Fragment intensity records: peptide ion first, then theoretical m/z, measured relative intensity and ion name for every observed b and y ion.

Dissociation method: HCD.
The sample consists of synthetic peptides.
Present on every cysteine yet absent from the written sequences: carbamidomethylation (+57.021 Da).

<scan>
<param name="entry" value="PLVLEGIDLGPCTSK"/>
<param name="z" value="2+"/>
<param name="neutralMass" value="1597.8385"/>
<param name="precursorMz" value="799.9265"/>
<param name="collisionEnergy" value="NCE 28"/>
<mz>147.113 211.144 234.145 310.213 335.193 423.297 495.223 552.339 592.276 609.361 645.324 649.297 694.858 722.445 762.381 837.472 877.408 950.556 990.492 1007.577 1047.514 1176.557 1264.661 1289.641 1388.709 1501.793</mz>
<abundance>338 10000 726 9028 573 2791 117 3518 2487 1584 307 5024 257 1122 3267 1605 5146 754 1936 422 9907 6074 101 6323 3618 152</abundance>
<annotation>"y1" "b2" "y2" "b3" "y3" "b4" "y4" "b5" "y5" "b6" "y12^2" "y6" "y13^2" "b7" "y7" "b8" "y8" "b9" "y9" "b10" "y10" "y11" "b12" "y12" "y13" "y14"</annotation>
</scan>

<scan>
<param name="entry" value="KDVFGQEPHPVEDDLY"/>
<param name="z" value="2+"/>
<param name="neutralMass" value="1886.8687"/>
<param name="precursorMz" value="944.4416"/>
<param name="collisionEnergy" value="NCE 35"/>
<mz>182.081 244.129 295.165 343.198 490.266 519.754 547.287 568.280 617.814 654.262 675.346 682.336 739.849 797.363 804.389 850.383 853.905 901.441 987.442 1038.500 1084.495 1135.553 1213.537 1234.621 1398.617 1545.686</mz>
<abundance>2272 10000 1538 8959 3167 3673 1035 1166 1746 279 2076 1424 1601 6902 5357 5672 1397 921 922 7423 3143 310 346 664 953 224</abundance>
<annotation>"y1" "b2" "y2" "b3" "b4" "b9^2" "b5" "b10^2" "b11^2" "y5" "b6" "b12^2" "b13^2" "b14^2" "b7" "y7" "b15^2" "b8" "y8" "b9" "y9" "b10" "y10" "b11" "y12" "y13"</annotation>
</scan>

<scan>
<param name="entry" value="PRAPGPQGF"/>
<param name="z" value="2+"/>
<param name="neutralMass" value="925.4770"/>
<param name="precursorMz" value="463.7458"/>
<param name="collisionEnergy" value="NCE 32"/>
<mz>166.086 223.108 240.140 254.161 288.666 325.198 351.166 352.696 381.206 422.251 448.219 479.272 505.241 576.325 602.293 673.330 704.384 761.405 829.432</mz>
<abundance>3481 3057 422 1404 1826 1202 140 1840 983 266 475 10000 140 513 491 233 4268 1753 451</abundance>
<annotation>"y1" "y2" "b5^2" "b2" "b6^2" "b3" "y3" "b7^2" "b8^2" "b4" "y4" "b5" "y5" "b6" "y6" "y7" "b7" "b8" "y8"</annotation>
</scan>

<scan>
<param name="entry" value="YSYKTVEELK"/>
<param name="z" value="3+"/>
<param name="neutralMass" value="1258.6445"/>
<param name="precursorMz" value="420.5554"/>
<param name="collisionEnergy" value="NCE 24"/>
<mz>147.113 251.103 260.197 309.179 389.239 423.750 436.213 500.735 505.282 518.282 542.261 548.798 617.350 643.309 718.398 742.377 846.493 871.420 1000.462</mz>
<abundance>767 1100 1532 99 339 1675 41 32 2935 1550 121 10000 925 199 2778 43 1001 111 114</abundance>
<annotation>"y1" "b2" "y2" "y5^2" "y3" "y7^2" "b7^2" "b8^2" "y8^2" "y4" "b4" "y9^2" "y5" "b5" "y6" "b6" "y7" "b7" "b8"</annotation>
</scan>

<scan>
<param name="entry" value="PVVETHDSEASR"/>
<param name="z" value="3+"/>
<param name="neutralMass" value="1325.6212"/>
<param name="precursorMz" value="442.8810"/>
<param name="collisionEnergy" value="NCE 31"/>
<mz>175.119 197.128 262.151 296.197 332.177 333.188 389.690 401.178 425.239 433.206 451.702 462.231 497.727 516.223 526.287 533.246 549.263 565.757 615.291 664.290 801.349 902.396 1031.439</mz>
<abundance>895 3398 234 458 422 1294 1013 4766 490 327 5991 712 192 2683 320 183 4119 10000 5005 6050 2299 1995 1367</abundance>
<annotation>"y1" "b2" "y2" "b3" "b6^2" "y3" "b7^2" "y7^2" "b4" "b8^2" "y8^2" "y4" "b9^2" "y9^2" "b5" "b10^2" "y5" "y10^2" "y11^2" "y6" "y7" "y8" "y9"</annotation>
</scan>

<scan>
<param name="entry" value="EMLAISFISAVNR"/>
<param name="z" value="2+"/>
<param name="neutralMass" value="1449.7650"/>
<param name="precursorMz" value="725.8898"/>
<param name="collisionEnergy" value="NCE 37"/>
<mz>175.119 261.090 289.162 374.174 388.230 445.212 459.267 546.299 558.296 659.383 806.452 893.484 1006.568 1077.605 1190.689</mz>
<abundance>1099 4102 432 2443 454 919 770 2316 52 2230 2754 10000 4512 3396 1196</abundance>
<annotation>"y1" "b2" "y2" "b3" "y3" "b4" "y4" "y5" "b5" "y6" "y7" "y8" "y9" "y10" "y11"</annotation>
</scan>

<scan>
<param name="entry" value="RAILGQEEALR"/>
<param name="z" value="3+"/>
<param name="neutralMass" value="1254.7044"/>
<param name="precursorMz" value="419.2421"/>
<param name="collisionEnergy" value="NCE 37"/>
<mz>175.119 227.660 228.146 288.203 341.230 359.240 454.314 488.283 511.335 617.325 639.394 745.384 802.405</mz>
<abundance>7129 213 2354 2162 10000 5234 4871 4961 4639 3735 1532 362 609</abundance>
<annotation>"y1" "b4^2" "b2" "y2" "b3" "y3" "b4" "y4" "b5" "y5" "b6" "y6" "y7"</annotation>
</scan>

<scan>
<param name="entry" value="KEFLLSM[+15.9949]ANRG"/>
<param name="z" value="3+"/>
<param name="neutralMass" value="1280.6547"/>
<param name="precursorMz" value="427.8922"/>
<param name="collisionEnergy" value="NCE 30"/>
<mz>209.114 232.140 258.145 282.632 316.194 326.148 346.183 359.710 405.213 417.220 518.297 564.256 631.381 651.288 718.413 764.372</mz>
<abundance>151 245 1724 947 166 1675 2346 215 1624 10000 6377 2788 2482 3728 301 228</abundance>
<annotation>"y4^2" "y2" "b2" "y5^2" "b5^2" "y6^2" "y3" "b6^2" "b3" "y4" "b4" "y5" "b5" "y6" "b6" "y7"</annotation>
</scan>

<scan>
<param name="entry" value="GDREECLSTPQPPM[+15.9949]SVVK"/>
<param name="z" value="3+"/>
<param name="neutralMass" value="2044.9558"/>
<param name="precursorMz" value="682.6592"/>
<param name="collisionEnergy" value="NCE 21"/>
<mz>147.113 246.181 374.140 387.215 430.682 474.198 499.771 524.722 550.294 637.278 676.370 685.804 747.273 773.423 860.357 900.898 947.389 950.432 998.534 1048.436 1099.582 1273.548</mz>
<abundance>669 246 160 1763 406 386 10000 951 1046 1693 239 176 133 5439 691 204 857 168 3171 5566 207 535</abundance>
<annotation>"y1" "y2" "b6^2" "y7^2" "b7^2" "b8^2" "y9^2" "b9^2" "y10^2" "b11^2" "y6" "b12^2" "b6" "y7" "b7" "b16^2" "b8" "b17^2" "y9" "b9" "y10" "b11"</annotation>
</scan>

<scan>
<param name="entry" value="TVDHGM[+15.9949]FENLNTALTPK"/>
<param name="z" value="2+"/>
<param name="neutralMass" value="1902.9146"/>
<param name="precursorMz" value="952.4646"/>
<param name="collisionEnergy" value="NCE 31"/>
<mz>147.113 201.123 244.166 345.213 453.209 458.297 510.231 529.334 580.756 630.382 637.777 657.266 688.301 723.820 744.425 794.893 804.334 830.885 852.406 933.377 971.552 1047.420 1100.595 1160.504 1247.663 1274.547 1375.595 1394.698 1446.632 1451.720 1559.716 1660.764</mz>
<abundance>1215 191 10000 4250 2228 425 1584 347 375 353 740 1222 2258 371 823 3901 380 1799 4236 991 1111 825 1043 1404 1790 419 395 343 950 1150 1243 1315</abundance>
<annotation>"y1" "b2" "y2" "y3" "b4" "y4" "b5" "y5" "b10^2" "y6" "b11^2" "b6" "b12^2" "b13^2" "y7" "y14^2" "b7" "b15^2" "y15^2" "b8" "y9" "b9" "y10" "b10" "y11" "b11" "b12" "y12" "b13" "y13" "b14" "b15"</annotation>
</scan>

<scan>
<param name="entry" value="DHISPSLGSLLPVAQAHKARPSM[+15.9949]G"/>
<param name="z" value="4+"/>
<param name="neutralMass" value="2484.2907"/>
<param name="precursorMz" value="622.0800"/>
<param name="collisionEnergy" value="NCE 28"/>
<mz>253.093 319.151 366.177 375.693 404.203 407.159 447.719 453.209 455.907 493.601 504.261 549.777 560.803 563.261 585.296 634.298 634.830 637.294 678.370 683.356 739.898 750.378 762.393 796.440 807.400 839.956 868.467 894.432 899.452 970.489 1007.516 1120.600</mz>
<abundance>164 44 135 66 280 79 446 254 1322 293 264 59 177 39 386 164 278 411 61 10000 1694 228 120 280 283 281 455 778 107 58 896 209</abundance>
<annotation>"b2" "b6^2" "b3" "b7^2" "b8^2" "y4" "b9^2" "b4" "y13^3" "y14^3" "b10^2" "y10^2" "b11^2" "y5" "y11^2" "y6" "y12^2" "b6" "y20^3" "y13^2" "y14^2" "b7" "y7" "y15^2" "b8" "y16^2" "y17^2" "b9" "y8" "y9" "b10" "b11"</annotation>
</scan>